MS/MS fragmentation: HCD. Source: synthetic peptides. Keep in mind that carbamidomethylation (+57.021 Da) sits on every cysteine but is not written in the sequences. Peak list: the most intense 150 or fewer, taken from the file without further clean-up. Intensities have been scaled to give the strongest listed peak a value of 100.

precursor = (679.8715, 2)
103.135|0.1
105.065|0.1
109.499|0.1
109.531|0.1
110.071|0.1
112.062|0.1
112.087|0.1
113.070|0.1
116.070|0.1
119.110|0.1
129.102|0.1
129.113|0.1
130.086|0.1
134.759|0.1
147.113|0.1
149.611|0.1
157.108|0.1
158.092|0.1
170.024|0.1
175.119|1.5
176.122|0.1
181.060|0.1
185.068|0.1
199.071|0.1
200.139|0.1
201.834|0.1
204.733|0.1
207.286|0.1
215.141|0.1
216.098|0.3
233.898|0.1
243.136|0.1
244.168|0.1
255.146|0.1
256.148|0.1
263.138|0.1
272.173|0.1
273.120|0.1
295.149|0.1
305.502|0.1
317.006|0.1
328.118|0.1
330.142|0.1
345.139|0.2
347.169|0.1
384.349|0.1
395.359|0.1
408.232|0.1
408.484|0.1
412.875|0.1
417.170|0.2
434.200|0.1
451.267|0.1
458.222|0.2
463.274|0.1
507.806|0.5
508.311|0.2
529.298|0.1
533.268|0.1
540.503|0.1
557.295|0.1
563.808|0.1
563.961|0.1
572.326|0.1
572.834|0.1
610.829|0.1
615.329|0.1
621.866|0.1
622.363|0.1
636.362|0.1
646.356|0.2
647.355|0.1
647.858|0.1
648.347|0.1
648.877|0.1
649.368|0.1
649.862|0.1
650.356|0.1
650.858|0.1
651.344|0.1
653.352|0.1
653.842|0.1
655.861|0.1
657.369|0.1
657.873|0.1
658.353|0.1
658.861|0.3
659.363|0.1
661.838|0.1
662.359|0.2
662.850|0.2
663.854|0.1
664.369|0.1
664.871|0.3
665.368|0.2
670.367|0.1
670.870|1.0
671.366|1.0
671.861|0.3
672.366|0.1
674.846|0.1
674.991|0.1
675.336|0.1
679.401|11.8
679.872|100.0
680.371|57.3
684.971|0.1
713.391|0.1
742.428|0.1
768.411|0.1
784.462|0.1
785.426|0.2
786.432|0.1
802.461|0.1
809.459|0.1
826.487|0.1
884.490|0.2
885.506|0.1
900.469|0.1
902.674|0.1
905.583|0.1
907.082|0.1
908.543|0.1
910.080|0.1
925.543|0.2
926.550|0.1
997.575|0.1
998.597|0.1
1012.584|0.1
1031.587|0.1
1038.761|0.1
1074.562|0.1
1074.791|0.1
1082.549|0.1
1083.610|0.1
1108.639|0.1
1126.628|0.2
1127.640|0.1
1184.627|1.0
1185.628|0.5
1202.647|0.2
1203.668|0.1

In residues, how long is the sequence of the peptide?
A total of 12 residues.

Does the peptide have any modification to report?
No, none.

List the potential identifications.
SQELVRIVSGDR
Confidence in the match: 0.99

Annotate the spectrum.
y1 (175.119), y3 (347.169), y4 (434.200), y5 (533.268), y6 (646.356), y7 (802.461), y8(2+) (451.267), y9(2+) (507.806), y10(2+) (572.326), y11(2+) (636.362), b2 (216.098), b3 (345.139), b4 (458.222), b5 (557.295), b6 (713.391), b7 (826.487), b8 (925.543), b8(2+) (463.274), b9 (1012.584), b11 (1184.627), y1-18 (157.108), y1-17 (158.092), y2-17 (273.120), y3-17 (330.142), y4-17 (417.170), y7-17 (785.426), y8-17 (884.490), y9-17 (997.575), y10-17 (1126.628), y10-17(2+) (563.808), b2-17 (199.071), b3-17 (328.118), b7-17 (809.459), a5 (529.298), parent-18(2+) (670.870), parent(2+) (679.872), EL internal (243.136), immonium R-17 (112.087), immonium R (129.113), y1 isotope (176.122), y9(2+) isotope (508.311), y6 isotope (647.355), parent-18(2+) isotope (671.366), parent(2+) isotope (680.371), y7-17 isotope (786.432), b8 isotope (926.550), y10-17 isotope (1127.640), b11 isotope (1185.628)

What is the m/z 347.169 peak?
m/z 347.169 is y3: the last 3 residues (GDR), charge 1+.

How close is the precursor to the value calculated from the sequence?
theoretical_mz=679.8730; error=-2.2 ppm.